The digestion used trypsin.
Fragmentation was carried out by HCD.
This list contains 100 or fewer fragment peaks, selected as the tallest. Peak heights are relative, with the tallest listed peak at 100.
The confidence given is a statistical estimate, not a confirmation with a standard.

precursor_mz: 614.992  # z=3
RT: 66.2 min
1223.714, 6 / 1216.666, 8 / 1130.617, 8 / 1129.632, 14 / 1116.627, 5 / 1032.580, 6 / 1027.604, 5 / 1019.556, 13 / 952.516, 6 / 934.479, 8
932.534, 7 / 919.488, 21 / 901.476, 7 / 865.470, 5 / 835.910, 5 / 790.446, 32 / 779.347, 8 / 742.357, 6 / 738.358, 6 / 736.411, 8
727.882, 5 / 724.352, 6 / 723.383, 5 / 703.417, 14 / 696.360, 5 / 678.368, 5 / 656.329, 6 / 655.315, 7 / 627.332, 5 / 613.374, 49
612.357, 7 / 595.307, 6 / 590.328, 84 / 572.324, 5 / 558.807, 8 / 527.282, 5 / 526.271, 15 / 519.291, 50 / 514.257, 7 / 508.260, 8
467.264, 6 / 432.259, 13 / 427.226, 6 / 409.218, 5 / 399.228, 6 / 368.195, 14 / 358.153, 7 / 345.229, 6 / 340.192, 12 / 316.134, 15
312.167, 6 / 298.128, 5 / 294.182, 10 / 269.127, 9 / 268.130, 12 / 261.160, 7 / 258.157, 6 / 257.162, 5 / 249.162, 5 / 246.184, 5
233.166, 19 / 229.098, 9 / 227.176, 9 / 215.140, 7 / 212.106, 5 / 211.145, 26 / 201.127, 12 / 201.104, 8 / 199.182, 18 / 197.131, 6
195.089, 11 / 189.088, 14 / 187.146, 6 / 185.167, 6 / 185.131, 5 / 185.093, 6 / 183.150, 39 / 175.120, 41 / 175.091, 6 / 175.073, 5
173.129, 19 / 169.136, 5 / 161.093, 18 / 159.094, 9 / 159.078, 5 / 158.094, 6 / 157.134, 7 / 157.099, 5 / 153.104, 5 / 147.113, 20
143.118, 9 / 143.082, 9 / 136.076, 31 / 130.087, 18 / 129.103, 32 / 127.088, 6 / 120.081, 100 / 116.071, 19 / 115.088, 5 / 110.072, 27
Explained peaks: 158.094 -> y1-NH3 | 161.093 -> a2 | 175.120 -> y1 | 189.088 -> b2 | 257.162 -> y2-NH3 | 268.130 -> b3-H2O | 316.134 -> PMS internal | 345.229 -> y3 | 399.228 -> b4 | 432.259 -> y4 | 519.291 -> y5 | 526.271 -> PLPMS internal | 572.324 -> y6-H2O | 590.328 -> y6 | 655.315 -> PMSPLE internal | 703.417 -> y7 | 790.446 -> y8 | 901.476 -> y9-H2O | 919.488 -> y9 | 1032.580 -> y10 | 1129.632 -> y11 | 1216.666 -> y12
Top candidate: STPLPMSPLESLASSAVR
Posterior probability: 99%
Chemical formula: C79H135N21O27S; Monoisotopic mass: 1841.9557 Da; Intensity explained: 32%; Backbone bonds with an ion: 13 of 17